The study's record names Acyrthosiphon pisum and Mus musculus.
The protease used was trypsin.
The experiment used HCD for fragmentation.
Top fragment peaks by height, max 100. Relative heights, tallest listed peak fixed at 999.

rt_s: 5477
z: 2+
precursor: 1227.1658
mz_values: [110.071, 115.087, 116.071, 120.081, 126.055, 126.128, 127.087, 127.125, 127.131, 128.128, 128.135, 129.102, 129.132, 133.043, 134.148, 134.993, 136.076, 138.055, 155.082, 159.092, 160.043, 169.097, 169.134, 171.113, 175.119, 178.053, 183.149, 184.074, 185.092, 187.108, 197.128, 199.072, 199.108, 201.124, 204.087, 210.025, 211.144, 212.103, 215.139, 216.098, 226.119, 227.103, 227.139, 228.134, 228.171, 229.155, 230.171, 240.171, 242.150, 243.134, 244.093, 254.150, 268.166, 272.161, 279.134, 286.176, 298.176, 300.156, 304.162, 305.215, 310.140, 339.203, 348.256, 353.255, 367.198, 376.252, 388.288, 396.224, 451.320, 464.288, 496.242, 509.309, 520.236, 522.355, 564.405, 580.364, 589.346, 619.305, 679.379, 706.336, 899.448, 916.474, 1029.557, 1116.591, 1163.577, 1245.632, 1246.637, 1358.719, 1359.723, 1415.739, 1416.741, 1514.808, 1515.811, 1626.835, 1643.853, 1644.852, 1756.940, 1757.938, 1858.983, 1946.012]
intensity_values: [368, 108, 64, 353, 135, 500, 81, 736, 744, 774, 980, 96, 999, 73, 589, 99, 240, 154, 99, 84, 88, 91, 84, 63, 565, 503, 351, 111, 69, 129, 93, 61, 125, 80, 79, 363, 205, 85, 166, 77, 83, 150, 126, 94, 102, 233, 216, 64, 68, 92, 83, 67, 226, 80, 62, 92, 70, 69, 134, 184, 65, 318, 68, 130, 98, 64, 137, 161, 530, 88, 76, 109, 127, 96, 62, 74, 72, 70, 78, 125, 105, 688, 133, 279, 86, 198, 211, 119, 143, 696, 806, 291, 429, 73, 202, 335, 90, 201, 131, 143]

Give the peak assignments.
175.119: y1 +R
304.162: y2 +E
520.236: y4 +SE
619.305: y5 +V
706.336: y6 +S
916.474: y8 +PL
1029.557: y9 +L
1116.591: y10 +S
1245.632: y11 +E
1358.719: y12 +L
1415.739: y13 +G
1514.808: y14 +V
1643.853: y15 +E
1756.940: y16 +L
171.113: b2 +IG
268.166: b3 +P
509.309: b5 +LQ
899.448: y8-NH3
1626.835: y15-NH3
679.379: b7-H2O
240.171: a3
298.176: int(SLP)
300.156: int(GLE)
339.203: int(PLQ)
396.224: int(GPLQ)
1246.637: y11 13C
1359.723: y12 13C
1416.741: y13 13C
1515.811: y14 13C
1644.852: y15 13C

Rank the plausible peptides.
IGPLQSTLEVGLESLPLSVSEER - 0.99